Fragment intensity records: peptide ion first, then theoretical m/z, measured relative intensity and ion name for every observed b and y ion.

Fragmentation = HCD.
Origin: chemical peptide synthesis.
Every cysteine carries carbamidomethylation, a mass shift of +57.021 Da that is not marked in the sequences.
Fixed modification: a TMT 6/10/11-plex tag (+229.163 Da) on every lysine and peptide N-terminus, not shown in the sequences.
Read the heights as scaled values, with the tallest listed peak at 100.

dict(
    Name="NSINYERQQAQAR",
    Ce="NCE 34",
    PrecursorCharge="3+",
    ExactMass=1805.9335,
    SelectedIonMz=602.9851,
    ions=[
    (175.12, 100, "y(1)"),
    (246.16, 18, "y(2)"),
    (344.21, 31, "b(1)"),
    (374.21, 14, "y(3)"),
    (429.24, 30, "y(7)++"),
    (431.25, 89, "b(2)"),
    (445.25, 41, "y(4)"),
    (493.76, 8, "y(8)++"),
    (544.33, 41, "b(3)"),
    (553.79, 19, "b(7)++"),
    (573.31, 33, "y(5)"),
    (575.29, 7, "y(9)++"),
    (617.82, 11, "b(8)++"),
    (632.31, 8, "y(10)++"),
    (658.37, 92, "b(4)"),
    (681.85, 31, "b(9)++"),
    (688.86, 8, "y(11)++"),
    (701.37, 53, "y(6)"),
    (717.37, 28, "b(10)++"),
    (732.37, 17, "y(12)++"),
    (781.40, 43, "b(11)++"),
    (821.44, 21, "b(5)"),
    (950.48, 25, "b(6)")
]
)

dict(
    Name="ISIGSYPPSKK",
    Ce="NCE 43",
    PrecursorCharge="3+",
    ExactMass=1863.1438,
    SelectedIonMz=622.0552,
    ions=[
    (343.25, 82, "b(1)"),
    (367.27, 4, "y(2)++"),
    (376.28, 49, "y(1)"),
    (410.79, 4, "y(3)++"),
    (430.29, 100, "b(2)"),
    (459.31, 38, "y(4)++"),
    (507.84, 96, "y(5)++"),
    (543.37, 24, "b(3)"),
    (589.37, 7, "y(6)++"),
    (600.39, 55, "b(4)"),
    (661.40, 7, "y(8)++"),
    (687.42, 77, "b(5)"),
    (717.94, 3, "y(9)++"),
    (733.53, 8, "y(2)"),
    (820.57, 13, "y(3)"),
    (850.49, 20, "b(6)"),
    (917.62, 33, "y(4)"),
    (1014.67, 38, "y(5)"),
    (1177.73, 2, "y(6)"),
    (1321.79, 3, "y(8)")
]
)

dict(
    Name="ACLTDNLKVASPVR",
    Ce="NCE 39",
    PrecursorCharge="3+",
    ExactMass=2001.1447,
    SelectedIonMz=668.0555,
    ions=[
    (175.12, 100, "y(1)"),
    (274.19, 1, "y(2)"),
    (301.21, 34, "b(1)"),
    (371.24, 19, "y(3)"),
    (458.27, 20, "y(4)"),
    (461.24, 34, "b(2)"),
    (493.32, 12, "y(7)++"),
    (529.31, 24, "y(5)"),
    (549.86, 9, "y(8)++"),
    (574.32, 20, "b(3)"),
    (606.88, 93, "y(9)++"),
    (628.38, 24, "y(6)"),
    (664.40, 8, "y(10)++"),
    (675.37, 12, "b(4)"),
    (687.89, 53, "b(8)++"),
    (714.92, 11, "y(11)++"),
    (737.43, 25, "b(9)++"),
    (771.46, 9, "y(12)++"),
    (772.95, 24, "b(10)++"),
    (790.40, 50, "b(5)"),
    (816.46, 26, "b(11)++"),
    (851.48, 17, "y(13)++"),
    (864.99, 2, "b(12)++"),
    (904.44, 15, "b(6)"),
    (914.52, 18, "b(13)++"),
    (985.64, 7, "y(7)"),
    (1017.52, 7, "b(7)"),
    (1098.72, 2, "y(8)"),
    (1212.76, 3, "y(9)"),
    (1327.79, 2, "y(10)"),
    (1428.84, 3, "y(11)")
]
)

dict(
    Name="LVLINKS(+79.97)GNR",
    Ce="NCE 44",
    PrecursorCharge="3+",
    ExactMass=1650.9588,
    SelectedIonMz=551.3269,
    ions=[
    (175.12, 93, "y(1)"),
    (289.16, 7, "y(2)"),
    (343.25, 91, "b(1)"),
    (346.18, 26, "y(3)"),
    (442.32, 100, "b(2)"),
    (555.41, 86, "b(3)"),
    (570.40, 11, "b(6)++"),
    (782.53, 6, "b(5)"),
    (870.44, 9, "y(5)")
]
)

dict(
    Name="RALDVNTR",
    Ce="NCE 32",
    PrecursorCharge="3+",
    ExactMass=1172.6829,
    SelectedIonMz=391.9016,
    ions=[
    (175.12, 33, "y(1)"),
    (193.64, 15, "b(1)++"),
    (229.16, 5, "b(2)++"),
    (276.17, 10, "y(2)"),
    (285.70, 6, "b(3)++"),
    (343.21, 100, "b(4)++"),
    (390.21, 33, "y(3)"),
    (392.75, 11, "b(5)++"),
    (449.77, 31, "b(6)++"),
    (489.28, 66, "y(4)"),
    (500.29, 11, "b(7)++"),
    (604.30, 30, "y(5)"),
    (685.42, 3, "b(4)"),
    (717.39, 6, "y(6)"),
    (784.49, 2, "b(5)"),
    (788.43, 6, "y(7)"),
    (898.53, 2, "b(6)")
]
)

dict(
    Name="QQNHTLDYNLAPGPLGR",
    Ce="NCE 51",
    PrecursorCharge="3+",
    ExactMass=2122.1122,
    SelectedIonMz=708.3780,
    ions=[
    (175.12, 28, "y(1)"),
    (232.14, 9, "y(2)"),
    (250.15, 4, "y(5)++"),
    (345.22, 3, "y(3)"),
    (358.23, 66, "b(1)"),
    (369.20, 21, "b(4)++"),
    (419.72, 9, "b(5)++"),
    (442.28, 9, "y(4)"),
    (486.29, 68, "b(2)"),
    (499.30, 14, "y(5)"),
    (533.78, 7, "b(7)++"),
    (596.35, 28, "y(6)"),
    (600.33, 100, "b(3)"),
    (667.39, 8, "y(7)"),
    (737.39, 8, "b(4)"),
    (780.47, 4, "y(8)")
]
)

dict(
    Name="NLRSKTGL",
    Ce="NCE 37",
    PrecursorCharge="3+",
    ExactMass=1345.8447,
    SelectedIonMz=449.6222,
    ions=[
    (132.10, 35, "y(1)"),
    (189.12, 50, "y(2)"),
    (290.17, 15, "y(3)"),
    (307.20, 38, "b(3)++"),
    (344.21, 100, "b(1)"),
    (350.72, 12, "b(4)++"),
    (445.78, 19, "y(6)++"),
    (457.30, 88, "b(2)"),
    (502.33, 31, "y(7)++"),
    (647.43, 27, "y(4)"),
    (700.43, 23, "b(4)"),
    (734.46, 54, "y(5)")
]
)

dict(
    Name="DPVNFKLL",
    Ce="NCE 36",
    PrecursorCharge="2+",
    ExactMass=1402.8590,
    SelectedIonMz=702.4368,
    ions=[
    (345.20, 100, "b(1)"),
    (442.25, 4, "b(2)"),
    (530.34, 2, "y(7)++"),
    (541.32, 8, "b(3)"),
    (580.35, 32, "b(6)++"),
    (602.44, 10, "y(3)"),
    (636.89, 19, "b(7)++"),
    (655.36, 9, "b(4)"),
    (749.51, 8, "y(4)"),
    (802.43, 5, "b(5)"),
    (863.56, 10, "y(5)"),
    (962.62, 2, "y(6)"),
    (1059.68, 40, "y(7)")
]
)

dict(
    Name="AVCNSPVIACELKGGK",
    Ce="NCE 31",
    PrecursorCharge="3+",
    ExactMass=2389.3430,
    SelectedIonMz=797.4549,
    ions=[
    (301.21, 61, "b(1)"),
    (376.28, 52, "y(1)"),
    (400.28, 61, "b(2)"),
    (424.29, 22, "y(4)++"),
    (433.30, 19, "y(2)"),
    (480.83, 59, "y(5)++"),
    (490.32, 88, "y(3)"),
    (545.36, 24, "y(6)++"),
    (560.31, 26, "b(3)"),
    (625.37, 36, "y(7)++"),
    (660.89, 48, "y(8)++"),
    (674.35, 34, "b(4)"),
    (761.38, 100, "b(5)"),
    (815.49, 93, "y(11)++"),
    (847.58, 37, "y(4)"),
    (859.01, 38, "y(12)++"),
    (916.03, 37, "y(13)++"),
    (951.02, 91, "b(13)++"),
    (957.50, 56, "b(7)"),
    (960.66, 18, "y(5)"),
    (979.53, 20, "b(14)++"),
    (996.04, 87, "y(14)++"),
    (1008.04, 16, "b(15)++"),
    (1045.58, 63, "y(15)++"),
    (1070.59, 30, "b(8)"),
    (1141.62, 24, "b(9)"),
    (1249.73, 29, "y(7)"),
    (1301.65, 8, "b(10)"),
    (1320.77, 37, "y(8)"),
    (1430.70, 15, "b(11)"),
    (1433.86, 12, "y(9)"),
    (1543.78, 8, "b(12)"),
    (1629.98, 10, "y(11)"),
    (1717.01, 3, "y(12)")
]
)

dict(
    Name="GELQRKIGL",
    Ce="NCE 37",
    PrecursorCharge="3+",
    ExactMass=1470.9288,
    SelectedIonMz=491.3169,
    ions=[
    (132.10, 19, "y(1)"),
    (189.12, 40, "y(2)"),
    (287.19, 12, "b(1)"),
    (302.21, 7, "y(3)"),
    (407.24, 31, "b(5)++"),
    (408.29, 7, "y(5)++"),
    (416.23, 100, "b(2)"),
    (472.32, 22, "y(6)++"),
    (528.86, 36, "y(7)++"),
    (529.32, 42, "b(3)"),
    (593.38, 6, "y(8)++"),
    (813.48, 5, "b(5)")
]
)